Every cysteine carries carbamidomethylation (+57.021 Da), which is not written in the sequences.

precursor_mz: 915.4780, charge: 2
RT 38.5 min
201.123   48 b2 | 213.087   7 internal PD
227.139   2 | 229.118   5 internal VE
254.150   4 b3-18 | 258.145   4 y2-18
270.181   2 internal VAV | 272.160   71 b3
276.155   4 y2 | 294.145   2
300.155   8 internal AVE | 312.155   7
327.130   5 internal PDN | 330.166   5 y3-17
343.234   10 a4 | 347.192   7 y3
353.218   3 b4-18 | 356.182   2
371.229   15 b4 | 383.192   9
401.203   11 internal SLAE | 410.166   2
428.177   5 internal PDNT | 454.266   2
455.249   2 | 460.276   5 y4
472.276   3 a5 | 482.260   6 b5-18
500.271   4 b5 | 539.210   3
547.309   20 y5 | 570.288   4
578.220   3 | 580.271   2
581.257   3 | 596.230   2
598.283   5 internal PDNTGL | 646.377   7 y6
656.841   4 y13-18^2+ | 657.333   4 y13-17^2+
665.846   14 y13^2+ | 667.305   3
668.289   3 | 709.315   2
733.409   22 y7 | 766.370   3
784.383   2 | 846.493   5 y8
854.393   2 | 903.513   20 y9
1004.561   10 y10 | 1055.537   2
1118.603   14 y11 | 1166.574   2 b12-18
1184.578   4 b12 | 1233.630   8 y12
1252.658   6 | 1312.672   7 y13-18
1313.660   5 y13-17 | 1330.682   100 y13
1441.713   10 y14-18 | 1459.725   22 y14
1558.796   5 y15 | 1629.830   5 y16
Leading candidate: TVAVEPDNTGLSVSLAEK (prob. 99%)
PTMs: none
Elemental formula: C78H132N20O30
Precursor error: -0.2 ppm
Matched intensity: 88%
Cleavages seen: 15 of 17
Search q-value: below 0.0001
Protein match: Redoxin domain-containing protein (CTHT_0017520, G0S2K2)
Position in protein: 177-194
Taxon: Chaetomium thermophilum
Residues whose order the peaks leave open: T1-V2, E17-K18

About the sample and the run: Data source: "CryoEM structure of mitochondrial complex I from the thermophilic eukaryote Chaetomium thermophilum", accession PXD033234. Source species: Thermochaetoides thermophila. The sample: material: purified mitochondrial complex I. The digesting enzyme was trypsin. Recorded with HCD fragmentation (instrument: Orbitrap Fusion Lumos).